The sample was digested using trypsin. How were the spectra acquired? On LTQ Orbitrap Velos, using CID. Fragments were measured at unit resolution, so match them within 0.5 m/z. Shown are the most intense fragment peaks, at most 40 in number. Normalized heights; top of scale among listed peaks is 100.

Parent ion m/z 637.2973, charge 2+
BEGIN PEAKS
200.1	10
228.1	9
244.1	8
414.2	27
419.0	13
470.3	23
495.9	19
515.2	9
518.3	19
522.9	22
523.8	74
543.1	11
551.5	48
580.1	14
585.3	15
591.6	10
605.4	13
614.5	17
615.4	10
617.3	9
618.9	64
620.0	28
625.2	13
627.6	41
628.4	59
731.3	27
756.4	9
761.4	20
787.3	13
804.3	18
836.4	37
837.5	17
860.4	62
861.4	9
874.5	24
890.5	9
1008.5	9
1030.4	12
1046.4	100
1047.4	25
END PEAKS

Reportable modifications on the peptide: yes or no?
Yes: oxidation on M6.

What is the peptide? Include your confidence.
1. NLWENM[+15.9949]PEPK (firm, 99%)

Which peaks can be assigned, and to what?
a2 200.1, b2 228.1, y2 244.1, b3 414.2, y4 470.3, a4 515.2, y8^2 523.8, b4 543.1, y5 617.3, p-H2O^2 628.4, y6 731.3, b6-NH3 787.3, b6 804.3, y7 860.4, y7 M+1 861.4, b8 1030.4, y8 1046.4, y8 M+1 1047.4

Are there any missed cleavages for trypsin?
No missed cleavages.